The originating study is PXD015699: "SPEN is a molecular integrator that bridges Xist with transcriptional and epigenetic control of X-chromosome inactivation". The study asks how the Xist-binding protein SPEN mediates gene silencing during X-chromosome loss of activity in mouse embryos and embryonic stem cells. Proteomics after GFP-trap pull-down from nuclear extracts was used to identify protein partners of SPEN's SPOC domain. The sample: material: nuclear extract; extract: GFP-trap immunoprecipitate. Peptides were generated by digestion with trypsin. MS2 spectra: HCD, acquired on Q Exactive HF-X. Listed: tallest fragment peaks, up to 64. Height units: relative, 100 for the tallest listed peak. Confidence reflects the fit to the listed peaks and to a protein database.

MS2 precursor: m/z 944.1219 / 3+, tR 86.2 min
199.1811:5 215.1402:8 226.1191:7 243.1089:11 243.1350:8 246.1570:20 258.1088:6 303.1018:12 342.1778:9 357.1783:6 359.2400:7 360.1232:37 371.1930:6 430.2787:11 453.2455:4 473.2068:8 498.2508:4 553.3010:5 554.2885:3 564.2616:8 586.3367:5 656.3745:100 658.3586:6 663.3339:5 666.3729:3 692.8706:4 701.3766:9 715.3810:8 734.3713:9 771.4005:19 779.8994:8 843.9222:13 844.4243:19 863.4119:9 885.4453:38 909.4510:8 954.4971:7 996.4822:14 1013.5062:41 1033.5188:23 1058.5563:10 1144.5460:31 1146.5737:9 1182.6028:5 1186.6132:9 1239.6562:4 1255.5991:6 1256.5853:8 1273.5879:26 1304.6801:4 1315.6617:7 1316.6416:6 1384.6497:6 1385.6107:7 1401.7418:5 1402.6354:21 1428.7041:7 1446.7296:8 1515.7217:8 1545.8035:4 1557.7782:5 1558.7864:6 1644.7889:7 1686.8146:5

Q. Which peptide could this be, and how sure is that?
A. (ac)-MEGLKDKTLQELEEMQNDPEAIAR
How sure: very strong, 99%

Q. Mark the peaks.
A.
internal-TL	215.1402
internal-QN	243.1089
internal-EL	243.1350
y2	246.1570
internal-QE	258.1088
b2	303.1018
y3	359.2400
b3	360.1232
internal-LQE	371.1930
y4	430.2787
b4	473.2068
y9-H2O++	498.2508
y10-NH3++	564.2616
y6	656.3745
y7	771.4005
b14++	843.9222
b7	844.4243
y8	885.4453
y9-NH3	996.4822
y9	1013.5062
b9	1058.5563
y10	1144.5460
b10	1186.6132
y11	1273.5879
b11	1315.6617
y12-NH3	1385.6107
y12	1402.6354
y13	1515.7217
b13	1557.7782
b13 13C	1558.7864
b14	1686.8146

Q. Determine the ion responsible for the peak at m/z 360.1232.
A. You are looking at b3 at m/z 360.1232, which corresponds to the first 3 residues (MEG), charge 1+.